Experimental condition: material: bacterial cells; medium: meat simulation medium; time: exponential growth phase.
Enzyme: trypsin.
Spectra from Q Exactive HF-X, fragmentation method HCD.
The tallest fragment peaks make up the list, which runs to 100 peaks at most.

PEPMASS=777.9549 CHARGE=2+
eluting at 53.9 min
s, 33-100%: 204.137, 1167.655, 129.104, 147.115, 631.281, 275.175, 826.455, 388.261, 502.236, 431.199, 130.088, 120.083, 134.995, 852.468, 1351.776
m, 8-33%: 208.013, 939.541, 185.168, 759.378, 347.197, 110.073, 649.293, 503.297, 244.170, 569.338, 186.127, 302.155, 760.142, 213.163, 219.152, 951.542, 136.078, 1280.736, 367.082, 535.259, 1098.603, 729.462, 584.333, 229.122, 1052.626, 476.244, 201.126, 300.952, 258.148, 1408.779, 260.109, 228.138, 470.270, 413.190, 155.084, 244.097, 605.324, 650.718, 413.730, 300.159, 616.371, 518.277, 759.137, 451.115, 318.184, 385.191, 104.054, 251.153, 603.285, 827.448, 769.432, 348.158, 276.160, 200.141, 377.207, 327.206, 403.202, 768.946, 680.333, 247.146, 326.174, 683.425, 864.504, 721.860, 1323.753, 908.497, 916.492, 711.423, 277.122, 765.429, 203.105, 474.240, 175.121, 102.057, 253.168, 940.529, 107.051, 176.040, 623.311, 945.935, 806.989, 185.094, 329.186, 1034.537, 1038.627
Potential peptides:
- LRDINVDIIDLAGK | firm, 99%
Formula: C68H119N19O22
Calculated mass: 1553.8777 Da
Precursor error: +11.3 ppm
Explained intensity: 41%
Backbone bonds with an ion: 8 of 13
Neutral mass: 1553.895 Da
Labelled peaks: 204.137 is y2 | 1167.655 is b10 | 129.104 is y1-H2O | 147.115 is y1 | 275.175 is y3 | 826.455 is b7 | 388.261 is y4 | 130.088 is y1-NH3 | 1351.776 is b12 | 939.541 is b8 | 503.297 is y5 | 186.127 is y2-H2O | 1280.736 is b11 | 729.462 is y7 | 584.333 is b10²⁺ | 1052.626 is b9 | 258.148 is y3-NH3 | 1408.779 is b13 | 470.270 is b8²⁺ | 413.730 is b7²⁺ | 300.159 is internal DLA | 616.371 is y6 | 769.432 is precursor-NH3²⁺ | 327.206 is internal INV | 768.946 is precursor-H2O²⁺ | 683.425 is a6 | 711.423 is b6 | 253.168 is b2-NH3